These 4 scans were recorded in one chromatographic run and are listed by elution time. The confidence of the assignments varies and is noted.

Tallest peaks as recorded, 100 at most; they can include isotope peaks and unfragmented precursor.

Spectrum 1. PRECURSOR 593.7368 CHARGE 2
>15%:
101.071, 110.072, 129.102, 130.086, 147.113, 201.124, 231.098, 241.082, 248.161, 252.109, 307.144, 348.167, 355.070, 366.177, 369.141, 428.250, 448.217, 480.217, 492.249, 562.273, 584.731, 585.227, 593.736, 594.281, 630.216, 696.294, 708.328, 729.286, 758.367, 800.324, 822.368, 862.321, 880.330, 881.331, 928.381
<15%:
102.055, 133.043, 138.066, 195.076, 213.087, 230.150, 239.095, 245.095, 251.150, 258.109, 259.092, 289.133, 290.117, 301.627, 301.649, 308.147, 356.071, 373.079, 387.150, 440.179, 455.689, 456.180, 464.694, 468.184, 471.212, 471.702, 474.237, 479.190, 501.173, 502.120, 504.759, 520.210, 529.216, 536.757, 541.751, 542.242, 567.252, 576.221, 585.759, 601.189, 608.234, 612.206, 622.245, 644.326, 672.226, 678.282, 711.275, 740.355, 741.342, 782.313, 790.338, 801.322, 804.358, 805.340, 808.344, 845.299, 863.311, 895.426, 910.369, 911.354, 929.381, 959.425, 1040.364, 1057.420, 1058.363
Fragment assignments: 147.113 = y1, 307.144 = y2, 501.173 = y4, 630.216 = y5, 729.286 = y6, 800.324 = y7, 928.381 = y8, 464.694 = y8 2+, 1057.420 = y9, 529.216 = y9 2+, 259.092 = b2, 387.150 = b3, 880.330 = b8, 1040.364 = b9, 129.102 = y1-H2O, 130.086 = y1-NH3, 289.133 = y2-H2O, 290.117 = y2-NH3, 612.206 = y5-H2O, 711.275 = y6-H2O, 782.313 = y7-H2O, 910.369 = y8-H2O, 911.354 = y8-NH3, 455.689 = y8-H2O 2+, 456.180 = y8-NH3 2+, 520.210 = y9-H2O 2+, 241.082 = b2-H2O, 369.141 = b3-H2O, 440.179 = b4-H2O, 862.321 = b8-H2O, 863.311 = b8-NH3, 102.055 = a1, 231.098 = a2, 584.731 = prec-H2O 2+, 593.736 = prec 2+, 355.070 = internal GD(+21.98)C(+57.02), 101.071 = Imm-Q, 133.043 = Imm-C(cam), 308.147 = y2 M+1, 356.071 = internal GD(+21.98)C(+57.02) M+1, 801.322 = y7 M+1, 881.331 = b8 M+1, 929.381 = y8 M+1
Best match: EEQAVEGDC(+57.02)K, carrying a sodium ion in place of a proton (+21.982 Da) at an undetermined site
Certainty: strong, 90%
Close rivals: -
Observed mass: 1185.459 Da

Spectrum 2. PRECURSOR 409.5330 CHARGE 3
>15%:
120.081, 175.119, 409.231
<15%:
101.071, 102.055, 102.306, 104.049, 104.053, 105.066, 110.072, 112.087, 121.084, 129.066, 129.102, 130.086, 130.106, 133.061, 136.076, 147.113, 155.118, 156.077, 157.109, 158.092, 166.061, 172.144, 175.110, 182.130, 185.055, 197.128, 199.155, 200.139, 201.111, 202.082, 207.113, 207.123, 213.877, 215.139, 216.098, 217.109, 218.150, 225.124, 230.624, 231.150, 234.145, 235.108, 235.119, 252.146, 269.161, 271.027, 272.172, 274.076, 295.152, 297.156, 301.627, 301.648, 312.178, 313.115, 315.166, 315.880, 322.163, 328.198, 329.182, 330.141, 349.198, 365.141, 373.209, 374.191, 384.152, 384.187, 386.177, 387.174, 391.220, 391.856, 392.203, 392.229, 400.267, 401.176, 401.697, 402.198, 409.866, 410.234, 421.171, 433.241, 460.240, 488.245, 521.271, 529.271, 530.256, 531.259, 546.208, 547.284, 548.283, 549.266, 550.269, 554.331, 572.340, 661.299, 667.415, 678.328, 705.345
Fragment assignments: 147.113 = y1, 218.150 = y2, 433.241 = y4, 547.284 = y5, 678.328 = y6, 200.139 = b2, 315.166 = b3, 402.198 = b4, 549.266 = b5, 129.102 = y1-H2O, 130.086 = y1-NH3, 328.198 = y3-H2O, 329.182 = y3-NH3, 529.271 = y5-H2O, 530.256 = y5-NH3, 661.299 = y6-NH3, 182.130 = b2-H2O, 297.156 = b3-H2O, 384.187 = b4-H2O, 172.144 = a2, 521.271 = a5, 330.141 = internal NSQ, 401.176 = internal NSQA, 421.171 = internal AN(+0.98)SF, 101.071 = Imm-Q, 104.053 = Imm-M, 120.081 = Imm-F, 121.084 = Imm-F M+1, 130.106 = y1-H2O M+1, 531.259 = y5-NH3 M+1, 548.283 = y5 M+1, 550.269 = b5 M+1
Best match: KAN(+0.98)SFMNSQAK
Certainty: very strong, 98%
Close rivals: -
Cleavages seen: 8 of 10 | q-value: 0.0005 | Observed mass: 1225.577 Da | Stretches of unproven order: K1-A2, S8-Q9

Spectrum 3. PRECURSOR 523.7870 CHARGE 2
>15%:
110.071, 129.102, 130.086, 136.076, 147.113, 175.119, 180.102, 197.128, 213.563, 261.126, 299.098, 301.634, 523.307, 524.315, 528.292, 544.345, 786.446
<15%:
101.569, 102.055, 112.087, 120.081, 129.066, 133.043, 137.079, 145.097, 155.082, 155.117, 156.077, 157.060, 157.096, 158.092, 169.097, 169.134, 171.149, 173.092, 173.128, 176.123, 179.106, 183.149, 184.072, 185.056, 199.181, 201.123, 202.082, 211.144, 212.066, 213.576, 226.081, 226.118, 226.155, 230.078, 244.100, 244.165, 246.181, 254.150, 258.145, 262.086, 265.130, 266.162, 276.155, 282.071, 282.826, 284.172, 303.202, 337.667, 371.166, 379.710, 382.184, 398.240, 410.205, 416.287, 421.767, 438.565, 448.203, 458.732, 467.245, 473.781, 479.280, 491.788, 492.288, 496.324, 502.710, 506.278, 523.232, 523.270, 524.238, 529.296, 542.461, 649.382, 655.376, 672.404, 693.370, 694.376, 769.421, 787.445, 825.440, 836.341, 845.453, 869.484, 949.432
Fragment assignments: 147.113 = y1, 246.181 = y2, 303.202 = y3, 416.287 = y4, 244.165 = y5 2+, 544.345 = y6, 672.404 = y7, 786.446 = y8, 467.245 = y9 2+, 261.126 = b2, 129.102 = y1-H2O, 130.086 = y1-NH3, 655.376 = y7-NH3, 769.421 = y8-NH3, 869.484 = y9-CH4SO, 458.732 = y9-NH3 2+, 197.128 = b2-CH4SO, 491.788 = prec-CH4SO 2+, 371.166 = internal NQGA, 492.288 = prec-CH4SO 2+ M+1, 787.445 = y8 M+1
Best match: LM(+15.99)NQGALGVK
Certainty: very strong, 99%
Close rivals: -
Cleavages seen: 9 of 9 | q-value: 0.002 | Observed mass: 1045.559 Da | Stretches of unproven order: none

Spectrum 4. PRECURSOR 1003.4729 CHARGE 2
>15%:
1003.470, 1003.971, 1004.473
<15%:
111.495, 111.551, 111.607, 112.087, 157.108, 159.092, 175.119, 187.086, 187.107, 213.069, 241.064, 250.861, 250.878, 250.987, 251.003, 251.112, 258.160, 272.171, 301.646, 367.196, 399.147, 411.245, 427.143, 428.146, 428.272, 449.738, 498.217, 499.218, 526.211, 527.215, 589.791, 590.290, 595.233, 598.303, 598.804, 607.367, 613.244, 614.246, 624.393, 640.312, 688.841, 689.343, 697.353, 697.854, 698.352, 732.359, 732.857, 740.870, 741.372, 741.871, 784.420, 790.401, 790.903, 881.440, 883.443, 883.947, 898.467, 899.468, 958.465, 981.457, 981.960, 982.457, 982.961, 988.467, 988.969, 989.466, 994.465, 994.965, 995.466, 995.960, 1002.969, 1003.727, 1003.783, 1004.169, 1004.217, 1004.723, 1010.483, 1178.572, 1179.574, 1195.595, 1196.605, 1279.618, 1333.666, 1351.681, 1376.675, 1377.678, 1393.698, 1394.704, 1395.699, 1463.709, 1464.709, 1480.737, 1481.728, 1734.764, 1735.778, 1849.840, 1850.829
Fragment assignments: 175.119 = y1, 272.171 = y2, 428.272 = y3, 624.393 = y5, 784.420 = y6, 898.467 = y7, 1195.595 = y10, 598.303 = y10 2+, 1393.698 = y12, 697.353 = y12 2+, 1480.737 = y13, 740.870 = y13 2+, 790.401 = y14 2+, 883.443 = y15 2+, 241.064 = b2, 427.143 = b3, 526.211 = b4, 613.244 = b5, 1734.764 = b15, 157.108 = y1-H2O, 411.245 = y3-NH3, 607.367 = y5-NH3, 881.440 = y7-NH3, 1010.483 = y8-NH3, 1178.572 = y10-NH3, 589.791 = y10-NH3 2+, 1279.618 = y11-NH3, 640.312 = y11-NH3 2+, 1376.675 = y12-NH3, 688.841 = y12-NH3 2+, 1463.709 = y13-NH3, 732.359 = y13-NH3 2+, 595.233 = b5-H2O, 213.069 = a2, 399.147 = a3, 498.217 = a4, 994.465 = prec-H2O 2+, 994.965 = prec-NH3 2+, 1003.470 = prec 2+, 187.107 = internal VS, 367.196 = internal PTPA, 112.087 = Imm-R-NH3, 159.092 = Imm-W, 428.146 = b3 M+1, 499.218 = a4 M+1, 527.215 = b4 M+1, 590.290 = y10-NH3 2+ M+1, 598.804 = y10 2+ M+1, 614.246 = b5 M+1, 689.343 = y12-NH3 2+ M+1, 697.854 = y12 2+ M+1, 698.352 = y12 2+ M+2, 732.857 = y13-NH3 2+ M+1, 741.372 = y13 2+ M+1, 741.871 = y13 2+ M+2, 790.903 = y14 2+ M+1, 883.947 = y15 2+ M+1, 899.468 = y7 M+1, 995.466 = prec-NH3 2+ M+1, 995.960 = prec-NH3 2+ M+2, 1003.971 = prec 2+ M+1, 1004.473 = prec 2+ M+2, 1179.574 = y10-NH3 M+1, 1196.605 = y10 M+1, 1377.678 = y12-NH3 M+1, 1394.704 = y12 M+1, 1395.699 = y12 M+2, 1464.709 = y13-NH3 M+1, 1481.728 = y13 M+1, 1735.778 = b15 M+1
Best match: C(+39.99)PWVSPTPAENC(+57.02)PVRPR
Certainty: moderate, 75%
Close rivals: -
Observed mass: 2004.931 Da

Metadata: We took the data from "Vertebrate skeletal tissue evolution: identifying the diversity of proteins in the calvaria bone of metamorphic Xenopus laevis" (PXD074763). This one is from Xenopus laevis. Recorded for this sample: material: calvaria bone (frontoparietal); time: stage NF60 (metamorphic tadpole). The peptides come from proteins digested with trypsin. Which instrument and fragmentation? Q Exactive HF-X and HCD.